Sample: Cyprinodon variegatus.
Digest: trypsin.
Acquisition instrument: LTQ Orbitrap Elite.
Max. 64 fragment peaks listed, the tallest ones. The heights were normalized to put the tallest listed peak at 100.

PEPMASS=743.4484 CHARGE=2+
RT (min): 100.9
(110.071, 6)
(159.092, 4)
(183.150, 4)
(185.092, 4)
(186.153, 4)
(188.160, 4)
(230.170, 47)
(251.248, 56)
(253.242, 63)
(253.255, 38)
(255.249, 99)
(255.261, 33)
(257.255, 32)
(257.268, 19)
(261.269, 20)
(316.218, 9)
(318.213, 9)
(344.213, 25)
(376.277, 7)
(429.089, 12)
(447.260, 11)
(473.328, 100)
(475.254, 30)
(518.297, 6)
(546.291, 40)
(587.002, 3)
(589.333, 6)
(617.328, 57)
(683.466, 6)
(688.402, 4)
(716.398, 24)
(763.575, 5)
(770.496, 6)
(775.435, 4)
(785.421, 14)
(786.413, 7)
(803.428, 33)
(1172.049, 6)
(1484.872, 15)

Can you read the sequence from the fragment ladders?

Precursor: m/z 743.4484; charge: 2+; neutral mass: 1484.882 Da.

The y ions, taken from the C-terminus, build up from water plus a proton (19.018):
y1 376.277: +357.259 = K(+229.16)
y2 473.328: +97.051 = P
y4 683.466: +210.138 = a gap that may be L/I + P (this step gives no order)
y5 770.496: +87.030 = S
From the end of the y ladder to the whole peptide (MH+): 715.39 = a stretch that the mass alone does not identify

b ladder, read from the N-terminal end, beginning with a proton (1.007):
b1 344.213: +343.206 = N with the terminal +229.16
b2 475.254: +131.041 = M
b3 546.291: +71.037 = A
b4 617.328: +71.037 = A
b5 716.398: +99.070 = V
b6 803.428: +87.030 = S

What the steps support is [TMT6plex]-NMAAVS[210.138]PK[TMT6plex]; they leave the rest open.

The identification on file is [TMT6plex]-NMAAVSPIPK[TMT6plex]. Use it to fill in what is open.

Gap 210.138 -> PI (210.137)
Total: 1484.879 Da calculated, 1484.882 Da from the precursor.

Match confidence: near certain, 99%
Annotation: 473.33: y2; 617.33: b4; 230.17: whole tag; 546.29: b3; 803.43: b6; 475.25: b2; 344.21: b1; 716.40: b5; 785.42: b6-H2O; 447.26: a2; 316.22: a1; 376.28: y1; 683.47: y4; 518.30: a3; 770.50: y5; 589.33: a4; 775.44: a6; 688.40: a5; 185.09: int. SP